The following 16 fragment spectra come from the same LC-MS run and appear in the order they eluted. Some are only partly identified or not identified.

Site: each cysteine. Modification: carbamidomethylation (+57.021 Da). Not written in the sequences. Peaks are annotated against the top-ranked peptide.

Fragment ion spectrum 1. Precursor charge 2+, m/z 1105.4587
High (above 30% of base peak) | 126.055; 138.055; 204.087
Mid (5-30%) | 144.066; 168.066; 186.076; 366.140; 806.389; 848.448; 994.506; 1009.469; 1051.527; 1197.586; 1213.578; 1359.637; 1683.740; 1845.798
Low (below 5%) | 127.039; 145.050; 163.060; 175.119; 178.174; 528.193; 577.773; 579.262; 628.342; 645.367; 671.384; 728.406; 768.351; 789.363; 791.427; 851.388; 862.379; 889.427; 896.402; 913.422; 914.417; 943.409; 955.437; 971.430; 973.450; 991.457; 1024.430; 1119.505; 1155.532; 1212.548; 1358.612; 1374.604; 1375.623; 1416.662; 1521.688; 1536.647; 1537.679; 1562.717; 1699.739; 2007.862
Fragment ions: none made
Peptide: not identified
Neutral mass: 2208.903 Da

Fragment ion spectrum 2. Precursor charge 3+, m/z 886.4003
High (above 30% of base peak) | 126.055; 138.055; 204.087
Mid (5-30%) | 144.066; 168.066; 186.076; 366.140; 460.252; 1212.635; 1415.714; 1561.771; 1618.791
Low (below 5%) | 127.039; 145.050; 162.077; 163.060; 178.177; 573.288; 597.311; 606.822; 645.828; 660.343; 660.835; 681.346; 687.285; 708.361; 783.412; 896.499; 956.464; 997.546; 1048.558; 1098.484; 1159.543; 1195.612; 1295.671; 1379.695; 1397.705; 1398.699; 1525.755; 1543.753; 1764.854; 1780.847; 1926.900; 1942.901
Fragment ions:
mz,ion
204.087,ox HexNAc
138.055,ox HexNAc fragment
186.076,ox HexNAc-H2O
168.066,ox HexNAc-2H2O
1415.714,Y1
1561.771,Y1+Fuc
1212.635,Y0
366.140,ox HexHexNAc
144.066,ox HexNAc fragment
1618.791,Y2
460.252,y4
606.822,Y0++
783.412,y7
597.311,y5
1764.854,Y2+Fuc
1780.847,Y3
997.546,y9
708.361,Y1++
1942.901,Y4
896.499,y8
Peptide: NTTISVHPSTR plus an N-glycan near 1445 Da; its composition is open, probable, 90%
Neutral mass: 2656.179 Da

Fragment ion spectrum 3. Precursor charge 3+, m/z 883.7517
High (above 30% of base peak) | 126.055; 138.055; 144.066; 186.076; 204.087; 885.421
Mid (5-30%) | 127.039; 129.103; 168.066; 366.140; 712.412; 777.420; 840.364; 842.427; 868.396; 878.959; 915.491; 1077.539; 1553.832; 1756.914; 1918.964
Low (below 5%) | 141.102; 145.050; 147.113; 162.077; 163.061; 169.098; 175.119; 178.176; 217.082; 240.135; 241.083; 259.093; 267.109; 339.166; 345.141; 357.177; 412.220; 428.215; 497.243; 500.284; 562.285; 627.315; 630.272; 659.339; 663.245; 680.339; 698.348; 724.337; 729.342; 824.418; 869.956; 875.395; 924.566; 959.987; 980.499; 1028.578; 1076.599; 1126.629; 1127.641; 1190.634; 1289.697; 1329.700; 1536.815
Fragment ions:
mz,ion
204.087,ox HexNAc
186.076,ox HexNAc-H2O
138.055,ox HexNAc fragment
144.066,ox HexNAc fragment
168.066,ox HexNAc-2H2O
878.959,Y1++
366.140,ox HexHexNAc
1553.832,Y0
777.420,Y0++
1756.914,Y1
712.412,y7
842.427,b9
729.342,b8
630.272,b7
175.119,y1
924.566,y9
428.215,b5
141.102,a2
824.418,b9-H2O
357.177,b4
169.098,b2
1126.629,y11
339.166,b4-H2O
Peptide: APSTASDVLPGAKPSR and O-linked sugar of composition HexNAc3Hex3 (+1095.397 Da), position not fixed by the fragments, probable, 90%
Neutral mass: 2648.233 Da

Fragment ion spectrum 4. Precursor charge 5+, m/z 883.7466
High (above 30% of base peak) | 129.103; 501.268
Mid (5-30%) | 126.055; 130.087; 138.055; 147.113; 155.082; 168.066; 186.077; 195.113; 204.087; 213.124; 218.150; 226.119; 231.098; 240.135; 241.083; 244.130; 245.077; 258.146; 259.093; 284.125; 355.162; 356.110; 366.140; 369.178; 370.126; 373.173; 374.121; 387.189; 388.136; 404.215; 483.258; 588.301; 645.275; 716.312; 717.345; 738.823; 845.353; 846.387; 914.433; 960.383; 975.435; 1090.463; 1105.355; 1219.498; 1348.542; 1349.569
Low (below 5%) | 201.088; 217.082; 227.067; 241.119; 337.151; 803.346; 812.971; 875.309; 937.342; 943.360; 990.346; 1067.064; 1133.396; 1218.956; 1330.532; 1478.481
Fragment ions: none made
Peptide: unknown
Neutral mass: 4413.697 Da

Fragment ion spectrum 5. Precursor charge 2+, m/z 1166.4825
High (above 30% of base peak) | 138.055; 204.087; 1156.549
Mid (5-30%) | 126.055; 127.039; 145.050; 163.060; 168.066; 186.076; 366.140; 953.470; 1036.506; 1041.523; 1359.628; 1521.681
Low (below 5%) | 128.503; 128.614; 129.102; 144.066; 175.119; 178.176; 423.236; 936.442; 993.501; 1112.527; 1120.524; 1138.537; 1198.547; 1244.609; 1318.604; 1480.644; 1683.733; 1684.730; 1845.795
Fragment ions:
mz,ion
1156.549,Y1
204.087,ox HexNAc
138.055,ox HexNAc fragment
168.066,ox HexNAc-2H2O
186.076,ox HexNAc-H2O
1359.628,Y2
366.140,ox HexHexNAc
1521.681,Y3
953.470,Y0
144.066,ox HexNAc fragment
423.236,y3
1684.730,Y4 iso1
1845.795,Y5
1683.733,Y4
175.119,y1
Peptide: DN(+1378.48)TTVFTR, probable, 90%
Calculated monoisotopic mass: 2330.9371 Da | Precursor mass error: +5.7 ppm | Matched intensity: 78% | Neutral mass: 2330.950 Da | Residues the ladder does not order: D1-V5, F6-T7

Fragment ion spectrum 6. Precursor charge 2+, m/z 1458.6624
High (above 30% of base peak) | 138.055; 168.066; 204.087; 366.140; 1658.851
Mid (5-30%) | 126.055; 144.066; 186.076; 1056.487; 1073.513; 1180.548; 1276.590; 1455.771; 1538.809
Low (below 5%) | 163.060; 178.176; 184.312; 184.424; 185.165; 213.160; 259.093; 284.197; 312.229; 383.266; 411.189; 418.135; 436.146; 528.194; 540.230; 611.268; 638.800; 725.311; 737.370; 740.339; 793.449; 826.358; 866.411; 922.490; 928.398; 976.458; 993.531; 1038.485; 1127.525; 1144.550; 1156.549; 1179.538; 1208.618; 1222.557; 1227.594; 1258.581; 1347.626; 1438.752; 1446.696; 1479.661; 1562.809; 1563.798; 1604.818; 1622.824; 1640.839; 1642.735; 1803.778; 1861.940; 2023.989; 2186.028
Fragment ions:
mz,ion
138.055,ox HexNAc fragment
204.087,ox HexNAc
168.066,ox HexNAc-2H2O
366.140,ox HexHexNAc
1658.851,Y1
186.076,ox HexNAc-H2O
1455.771,Y0
1073.513,y10
1056.487,y10-NH3
144.066,ox HexNAc fragment
213.160,b2
312.229,b3
1144.550,y11
1861.940,Y2
611.268,int(PPSEEA)
383.266,b4
1127.525,y11-NH3
185.165,a2
540.230,int(PPSEE)
1208.618,b12
528.194,ox Hex2HexNAc
2023.989,Y3
976.458,y9
793.449,b8
922.490,b9
2186.028,Y4
411.189,int(PPSE)
259.093,int(EE)
993.531,b10
284.197,int(LVA)
Peptide: VLVAPPSEEAN(+1460.53)TTK, probable, 90%
Calculated monoisotopic mass: 2915.2905 Da | Precursor mass error: +6.8 ppm | Matched intensity: 80% | Neutral mass: 2915.310 Da | Residues the ladder does not order: V1-L2, P6-E8, N11-T12, T13-K14

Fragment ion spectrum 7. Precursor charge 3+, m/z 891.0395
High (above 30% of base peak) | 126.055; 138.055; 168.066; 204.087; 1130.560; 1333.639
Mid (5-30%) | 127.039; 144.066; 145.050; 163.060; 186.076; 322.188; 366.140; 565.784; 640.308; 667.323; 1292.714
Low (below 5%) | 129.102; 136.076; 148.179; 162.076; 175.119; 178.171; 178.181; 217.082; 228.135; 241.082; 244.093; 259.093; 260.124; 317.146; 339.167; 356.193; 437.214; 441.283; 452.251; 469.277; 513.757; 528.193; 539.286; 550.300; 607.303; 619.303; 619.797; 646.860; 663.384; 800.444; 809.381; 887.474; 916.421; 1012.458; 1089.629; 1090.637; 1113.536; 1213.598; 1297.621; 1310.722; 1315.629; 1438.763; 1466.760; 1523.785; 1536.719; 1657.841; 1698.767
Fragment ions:
mz,ion
204.087,ox HexNAc
138.055,ox HexNAc fragment
1333.639,Y1
168.066,ox HexNAc-2H2O
1130.560,Y0
186.076,ox HexNAc-H2O
322.188,y2
366.140,ox HexHexNAc
667.323,Y1++
565.784,Y0++
144.066,ox HexNAc fragment
887.474,y7
809.381,b7
175.119,y1
1536.719,Y2
1698.767,Y3
437.214,y3
528.193,ox Hex2HexNAc
244.093,b2
800.444,y6
550.300,y4
663.384,y5
339.167,b6-NH3++
217.082,int(ES)
Peptide: N(+1540.53)ESHLIDFR, probable, 90%
Calculated monoisotopic mass: 2670.0801 Da | Precursor mass error: +6.2 ppm | Matched intensity: 66% | Neutral mass: 2670.097 Da | Residues the ladder does not order: N1-E2

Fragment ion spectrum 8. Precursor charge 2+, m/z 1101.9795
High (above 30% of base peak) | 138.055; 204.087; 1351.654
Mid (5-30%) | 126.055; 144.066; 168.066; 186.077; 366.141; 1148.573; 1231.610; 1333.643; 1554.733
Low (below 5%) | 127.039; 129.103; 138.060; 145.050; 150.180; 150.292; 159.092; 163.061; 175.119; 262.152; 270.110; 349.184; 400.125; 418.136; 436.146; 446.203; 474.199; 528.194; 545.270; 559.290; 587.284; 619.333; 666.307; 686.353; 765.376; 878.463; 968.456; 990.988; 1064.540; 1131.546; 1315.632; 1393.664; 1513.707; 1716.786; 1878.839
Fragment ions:
mz,ion
1351.654,Y1
204.087,ox HexNAc
138.055,ox HexNAc fragment
168.066,ox HexNAc-2H2O
186.077,ox HexNAc-H2O
366.141,ox HexHexNAc
1148.573,Y0
1554.733,Y2
144.066,ox HexNAc fragment
1716.786,Y3
175.119,y1
349.184,y3
587.284,b5
446.203,y4-NH3
474.199,b4
686.353,b6
159.092,immonium W
270.110,b3-H2O
1878.839,Y4
528.194,ox Hex2HexNAc
545.270,y5-NH3
559.290,a5
262.152,y2
Peptide: GTEWLVN(+1054.37)SSR, probable, 90%
Calculated monoisotopic mass: 2201.9322 Da | Precursor mass error: +5.5 ppm | Matched intensity: 81% | Neutral mass: 2201.944 Da | Residues the ladder does not order: G1-W4

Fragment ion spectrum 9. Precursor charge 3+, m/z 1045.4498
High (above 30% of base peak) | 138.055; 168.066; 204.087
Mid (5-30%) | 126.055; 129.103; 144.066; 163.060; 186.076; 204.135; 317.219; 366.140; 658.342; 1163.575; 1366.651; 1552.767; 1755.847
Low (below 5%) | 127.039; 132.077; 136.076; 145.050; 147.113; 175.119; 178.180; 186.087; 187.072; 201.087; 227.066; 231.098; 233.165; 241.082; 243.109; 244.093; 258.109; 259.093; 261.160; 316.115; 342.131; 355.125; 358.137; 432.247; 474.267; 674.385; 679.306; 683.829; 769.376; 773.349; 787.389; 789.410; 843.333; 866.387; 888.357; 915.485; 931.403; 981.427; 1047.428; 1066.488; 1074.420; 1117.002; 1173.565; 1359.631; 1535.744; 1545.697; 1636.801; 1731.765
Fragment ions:
mz,ion
138.055,ox HexNAc fragment
204.087,ox HexNAc
168.066,ox HexNAc-2H2O
186.076,ox HexNAc-H2O
366.140,ox HexHexNAc
1755.847,Y1
1552.767,Y0
144.066,ox HexNAc fragment
129.103,y1-H2O
1163.575,y10
261.160,b2
147.113,y1
674.385,y6
233.165,a2
474.267,y4
789.410,y7
136.076,immonium Y
Peptide: FLEPYN(+1581.56)DSIQAQK, probable, 90%
Calculated monoisotopic mass: 3133.3120 Da | Precursor mass error: +5.0 ppm | Matched intensity: 65% | Neutral mass: 3133.328 Da | Residues the ladder does not order: F1-L2, P4-N6, S8-I9, Q10-Q12

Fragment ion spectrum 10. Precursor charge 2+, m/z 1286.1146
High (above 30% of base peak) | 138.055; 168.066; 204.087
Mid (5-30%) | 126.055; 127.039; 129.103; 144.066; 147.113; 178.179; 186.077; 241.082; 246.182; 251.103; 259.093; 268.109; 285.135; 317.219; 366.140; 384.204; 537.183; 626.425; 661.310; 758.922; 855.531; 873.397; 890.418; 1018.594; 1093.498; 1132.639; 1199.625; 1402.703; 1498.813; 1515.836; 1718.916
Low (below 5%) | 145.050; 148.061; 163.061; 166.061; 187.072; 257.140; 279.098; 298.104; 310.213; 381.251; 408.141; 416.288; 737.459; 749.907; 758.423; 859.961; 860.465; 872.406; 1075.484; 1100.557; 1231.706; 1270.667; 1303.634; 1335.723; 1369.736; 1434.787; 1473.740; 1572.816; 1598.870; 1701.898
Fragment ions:
mz,ion
138.055,ox HexNAc fragment
204.087,ox HexNAc
168.066,ox HexNAc-2H2O
186.077,ox HexNAc-H2O
285.135,b2
1718.916,Y1
626.425,y6
1515.836,Y0
366.140,ox HexHexNAc
384.204,b3
317.219,y3
890.418,b7
144.066,ox HexNAc fragment
147.113,y1
855.531,y8
129.103,y1-H2O
1132.639,y10
661.310,b5
1018.594,y9
246.182,y2
758.922,Y0++ iso1
873.397,b7-NH3
1199.625,b10
860.465,Y1++ iso1
758.423,Y0++
1231.706,y11
381.251,int(PLVA)
416.288,y4
859.961,Y1++
257.140,a2
1100.557,b9
872.406,b7-H2O
1270.667,b11
737.459,y7-NH3
1369.736,b12
310.213,int(PLV)
Peptide: FHVN(+1054.37)YTQPLVAVK at M+1, probable, 90%
Calculated monoisotopic mass: 2569.1946 Da | Matched intensity: 75% | Neutral mass: 2570.215 Da (M+1 peak) | Residues the ladder does not order: F1-H2, T6-Q7, P8-L9

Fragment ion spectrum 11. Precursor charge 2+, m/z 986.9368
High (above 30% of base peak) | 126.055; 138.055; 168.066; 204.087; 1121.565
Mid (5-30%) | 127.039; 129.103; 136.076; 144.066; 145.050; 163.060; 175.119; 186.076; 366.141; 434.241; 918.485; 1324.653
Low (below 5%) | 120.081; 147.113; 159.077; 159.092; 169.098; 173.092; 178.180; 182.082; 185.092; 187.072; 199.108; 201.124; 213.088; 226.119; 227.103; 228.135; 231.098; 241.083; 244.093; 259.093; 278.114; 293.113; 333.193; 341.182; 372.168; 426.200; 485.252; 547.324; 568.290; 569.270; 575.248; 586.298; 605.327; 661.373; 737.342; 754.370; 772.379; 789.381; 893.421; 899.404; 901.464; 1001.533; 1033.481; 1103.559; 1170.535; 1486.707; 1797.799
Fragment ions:
mz,ion
138.055,ox HexNAc fragment
204.087,ox HexNAc
1121.565,Y1
168.066,ox HexNAc-2H2O
918.485,Y0
186.076,ox HexNAc-H2O
144.066,ox HexNAc fragment
129.103,y1-H2O
366.141,ox HexHexNAc
434.241,y3
1324.653,Y2
228.135,int(NI)
372.168,b3
485.252,b4
147.113,y1
586.298,b5
159.092,immonium W
772.379,b6
568.290,b5-H2O
661.373,y5
547.324,y4
1486.707,Y3
333.193,y2
754.370,b6-H2O
569.270,b5-NH3
Peptide: WAN(+1054.37)ITWK, probable, 90%
Calculated monoisotopic mass: 1971.8460 Da | Precursor mass error: +6.6 ppm | Matched intensity: 69% | Neutral mass: 1971.859 Da | Residues the ladder does not order: W1-A2

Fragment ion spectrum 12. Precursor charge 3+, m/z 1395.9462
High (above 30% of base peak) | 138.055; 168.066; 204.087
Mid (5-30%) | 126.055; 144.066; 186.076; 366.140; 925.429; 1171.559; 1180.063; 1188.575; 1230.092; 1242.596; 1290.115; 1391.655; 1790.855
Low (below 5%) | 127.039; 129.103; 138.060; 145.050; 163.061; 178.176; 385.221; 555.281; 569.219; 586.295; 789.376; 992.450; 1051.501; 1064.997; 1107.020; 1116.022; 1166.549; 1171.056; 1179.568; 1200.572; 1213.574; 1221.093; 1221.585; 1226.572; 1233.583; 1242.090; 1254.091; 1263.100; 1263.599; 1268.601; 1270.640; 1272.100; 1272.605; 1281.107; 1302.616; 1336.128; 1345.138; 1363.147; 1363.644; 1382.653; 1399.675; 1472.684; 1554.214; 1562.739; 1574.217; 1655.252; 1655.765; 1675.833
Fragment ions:
mz,ion
138.055,ox HexNAc fragment
204.087,ox HexNAc
168.066,ox HexNAc-2H2O
186.076,ox HexNAc-H2O
366.140,ox HexHexNAc
1290.115,Y1++
144.066,ox HexNAc fragment
925.429,b8
1790.855,b15
1391.655,Y2++
1171.559,b10
1399.675,b12
555.281,b4
1363.644,Y1+Fuc++ iso1
1270.640,b11
586.295,y5
385.221,y3
1382.653,b12-NH3
1675.833,b14
1064.997,b18++
1472.684,Y3++
1107.020,b19-NH3++
129.103,y1-H2O
1562.739,b13
1363.147,Y1+Fuc++
Peptide: HNFRPGTDFVVEYIDSN(+1809.67)HTK, probable, 90%
Calculated monoisotopic mass: 4184.7955 Da | Precursor mass error: +5.1 ppm | Matched intensity: 73% | Neutral mass: 4184.817 Da | Residues the ladder does not order: H1-R4, P5-D8, F9-V10, S16-N17, T19-K20

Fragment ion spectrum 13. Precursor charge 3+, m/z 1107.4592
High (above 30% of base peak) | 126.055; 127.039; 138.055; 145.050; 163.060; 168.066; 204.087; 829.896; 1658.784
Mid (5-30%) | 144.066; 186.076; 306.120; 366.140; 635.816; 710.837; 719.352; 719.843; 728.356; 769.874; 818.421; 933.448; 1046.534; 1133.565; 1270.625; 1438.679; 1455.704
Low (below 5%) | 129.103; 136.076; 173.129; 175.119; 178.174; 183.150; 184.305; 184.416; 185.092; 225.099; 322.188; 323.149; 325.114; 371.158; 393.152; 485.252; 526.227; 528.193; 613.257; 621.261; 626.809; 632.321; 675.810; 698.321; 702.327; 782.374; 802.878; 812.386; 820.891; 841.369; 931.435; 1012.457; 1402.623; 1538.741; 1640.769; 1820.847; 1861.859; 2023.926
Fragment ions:
mz,ion
204.087,ox HexNAc
138.055,ox HexNAc fragment
1658.784,Y1
168.066,ox HexNAc-2H2O
829.896,Y1++
186.076,ox HexNAc-H2O
1133.565,y9
366.140,ox HexHexNAc
818.421,y6
1455.704,Y0
728.356,Y0++
635.816,y10++
719.352,y5
933.448,y7
1046.534,y8
1270.625,y10
144.066,ox HexNAc fragment
306.120,b3-NH3
175.119,y1
931.435,Y2++
528.193,ox Hex2HexNAc
136.076,immonium Y
485.252,y3
626.809,y10-H2O++
632.321,y4
393.152,b4-NH3
1861.859,Y2
621.261,b6-NH3
323.149,b3
702.327,y5-NH3
322.188,y2
225.099,int(HS)
2023.926,Y3
1012.457,Y3++
Peptide: ANHSLDVSFYFR carrying about 1865 Da of N-glycan of unsettled composition, probable, 90%
Neutral mass: 3319.356 Da

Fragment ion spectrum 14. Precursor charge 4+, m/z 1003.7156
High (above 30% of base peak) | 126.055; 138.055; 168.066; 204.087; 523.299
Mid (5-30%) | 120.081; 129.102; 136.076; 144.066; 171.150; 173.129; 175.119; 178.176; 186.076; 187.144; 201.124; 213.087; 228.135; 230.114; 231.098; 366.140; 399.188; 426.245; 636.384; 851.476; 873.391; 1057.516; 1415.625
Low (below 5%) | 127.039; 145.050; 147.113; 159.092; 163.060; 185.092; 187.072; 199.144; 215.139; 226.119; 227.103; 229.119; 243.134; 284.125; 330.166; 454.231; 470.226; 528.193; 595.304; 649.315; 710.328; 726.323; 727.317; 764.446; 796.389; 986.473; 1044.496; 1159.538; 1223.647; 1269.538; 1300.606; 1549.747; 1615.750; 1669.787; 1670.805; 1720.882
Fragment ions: none made
Peptide: none found
Neutral mass: 4010.833 Da

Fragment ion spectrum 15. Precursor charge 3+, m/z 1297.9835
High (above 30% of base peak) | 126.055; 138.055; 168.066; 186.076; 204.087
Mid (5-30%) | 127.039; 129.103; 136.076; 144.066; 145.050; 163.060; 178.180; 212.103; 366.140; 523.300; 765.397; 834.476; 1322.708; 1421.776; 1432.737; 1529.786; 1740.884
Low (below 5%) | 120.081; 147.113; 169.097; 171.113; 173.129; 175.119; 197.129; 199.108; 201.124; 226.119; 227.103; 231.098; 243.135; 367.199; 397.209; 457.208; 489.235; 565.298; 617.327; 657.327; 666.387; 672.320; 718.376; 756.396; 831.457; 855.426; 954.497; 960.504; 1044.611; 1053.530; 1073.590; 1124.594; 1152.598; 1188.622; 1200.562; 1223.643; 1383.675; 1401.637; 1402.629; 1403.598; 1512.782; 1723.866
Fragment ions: none made
Peptide: unknown
Neutral mass: 3890.929 Da

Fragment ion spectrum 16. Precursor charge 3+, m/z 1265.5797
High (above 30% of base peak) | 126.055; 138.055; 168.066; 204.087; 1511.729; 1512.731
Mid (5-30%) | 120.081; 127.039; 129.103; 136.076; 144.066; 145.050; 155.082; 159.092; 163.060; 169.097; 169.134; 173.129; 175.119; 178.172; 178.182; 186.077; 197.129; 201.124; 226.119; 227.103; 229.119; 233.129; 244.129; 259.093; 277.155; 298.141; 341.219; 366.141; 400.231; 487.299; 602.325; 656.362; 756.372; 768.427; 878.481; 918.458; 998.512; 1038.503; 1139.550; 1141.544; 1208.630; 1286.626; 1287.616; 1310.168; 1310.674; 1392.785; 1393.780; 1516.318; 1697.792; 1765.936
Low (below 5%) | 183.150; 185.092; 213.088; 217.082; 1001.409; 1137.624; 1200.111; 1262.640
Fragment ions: none made
Peptide: no peptide assigned
Neutral mass: 3793.717 Da

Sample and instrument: Sample details: organism: Mus musculus; material: brain; treatment: sialidase. Protease: trypsin. These are HCD spectra acquired on Orbitrap Fusion Lumos.